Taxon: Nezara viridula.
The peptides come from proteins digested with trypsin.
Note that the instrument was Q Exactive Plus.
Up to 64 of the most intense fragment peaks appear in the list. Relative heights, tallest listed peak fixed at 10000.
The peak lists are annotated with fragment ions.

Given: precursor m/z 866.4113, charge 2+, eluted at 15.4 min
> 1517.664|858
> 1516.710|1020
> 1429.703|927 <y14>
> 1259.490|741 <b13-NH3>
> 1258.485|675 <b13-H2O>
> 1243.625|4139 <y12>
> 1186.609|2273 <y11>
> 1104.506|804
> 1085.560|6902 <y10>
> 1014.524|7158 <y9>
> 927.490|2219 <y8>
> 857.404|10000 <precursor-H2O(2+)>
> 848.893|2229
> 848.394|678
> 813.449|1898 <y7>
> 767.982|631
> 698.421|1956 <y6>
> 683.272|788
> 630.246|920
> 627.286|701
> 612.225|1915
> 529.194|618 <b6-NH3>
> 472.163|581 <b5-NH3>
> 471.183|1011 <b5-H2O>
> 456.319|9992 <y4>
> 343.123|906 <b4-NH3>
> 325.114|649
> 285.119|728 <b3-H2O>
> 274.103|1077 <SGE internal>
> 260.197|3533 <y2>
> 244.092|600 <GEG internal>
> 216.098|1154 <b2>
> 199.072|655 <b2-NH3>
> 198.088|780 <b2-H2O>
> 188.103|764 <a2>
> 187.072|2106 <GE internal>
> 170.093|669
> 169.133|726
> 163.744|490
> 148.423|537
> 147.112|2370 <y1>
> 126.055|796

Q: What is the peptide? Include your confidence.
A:
  QSSGEGTASNDNQPVLK [99%]

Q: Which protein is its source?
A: Uncharacterized protein (NEZAVI_LOCUS632, A0A9P0DWC3), residues 274 to 290.

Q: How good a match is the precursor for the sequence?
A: Theoretical m/z = 866.4108, thus error = +0.5 ppm.

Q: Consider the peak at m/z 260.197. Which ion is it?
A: Assignment for m/z 260.197: y2, i.e. the last 2 residues (LK), charge 1+.

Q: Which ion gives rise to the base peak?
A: m/z 857.404, ion precursor-H2O(2+), the whole peptide after loss of water.